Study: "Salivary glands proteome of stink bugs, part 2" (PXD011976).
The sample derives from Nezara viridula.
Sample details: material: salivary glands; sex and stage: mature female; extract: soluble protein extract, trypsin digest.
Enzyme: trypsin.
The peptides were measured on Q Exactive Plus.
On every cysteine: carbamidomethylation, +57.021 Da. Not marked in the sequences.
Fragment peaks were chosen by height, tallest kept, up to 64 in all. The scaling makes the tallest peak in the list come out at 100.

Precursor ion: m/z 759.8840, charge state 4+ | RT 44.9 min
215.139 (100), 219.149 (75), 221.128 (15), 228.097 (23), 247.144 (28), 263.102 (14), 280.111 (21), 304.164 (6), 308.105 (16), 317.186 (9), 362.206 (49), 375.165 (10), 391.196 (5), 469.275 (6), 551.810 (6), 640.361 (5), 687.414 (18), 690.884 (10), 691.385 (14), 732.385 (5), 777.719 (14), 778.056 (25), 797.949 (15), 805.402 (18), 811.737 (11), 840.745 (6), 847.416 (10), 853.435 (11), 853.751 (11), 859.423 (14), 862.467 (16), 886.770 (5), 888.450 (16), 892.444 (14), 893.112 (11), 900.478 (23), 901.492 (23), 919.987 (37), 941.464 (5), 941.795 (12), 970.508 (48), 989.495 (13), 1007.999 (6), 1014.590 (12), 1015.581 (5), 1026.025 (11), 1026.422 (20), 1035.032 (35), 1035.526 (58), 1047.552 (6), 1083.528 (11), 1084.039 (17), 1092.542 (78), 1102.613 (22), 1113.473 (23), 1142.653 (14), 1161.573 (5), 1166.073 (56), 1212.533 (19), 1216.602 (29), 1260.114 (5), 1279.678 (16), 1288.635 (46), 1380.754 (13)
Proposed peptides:
1. TLFVGSTFDETDETITHQIVDRPSLSK - 0.99
Modified residues: none
Formula: C133H210N34O47
Error: -0.6 ppm
Intensity explained: 71%
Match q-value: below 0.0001
Protein: Pescadillo homolog (NEZAVI_LOCUS2571, A0A9P0GXN0)
Location: 358-384
Order not shown by the fragments: T1-L2, T14-I15, I19-D21, R22-K27
Matched peaks:
b2+ 215.139
FV-CO internal 219.149
FV internal 247.144
FD internal 263.102
FVG internal 304.164
b3+ 362.206
FVGS internal 391.196
y11++ 640.361
y6+ 687.414
y12++ 690.884
y12++ isotope 691.385
y20+++ 777.719
y20+++ isotope 778.056
y14++ 797.949
b8+ 853.435
y23+++ 859.423
y15++ 862.467
y24+++ 892.444
y16++ 919.987
y25+++ 941.464
y25+++ isotope 941.795
y17++ 970.508
y9+ 1014.590
y18-H2O++ 1026.025
y18++ 1035.032
y18++ isotope 1035.526
y19-H2O++ 1083.528
y19-NH3++ 1084.039
y19++ 1092.542
y10+ 1142.653
y20++ 1166.073
y21++ 1216.602
y22++ 1260.114
y23++ 1288.635
y12+ 1380.754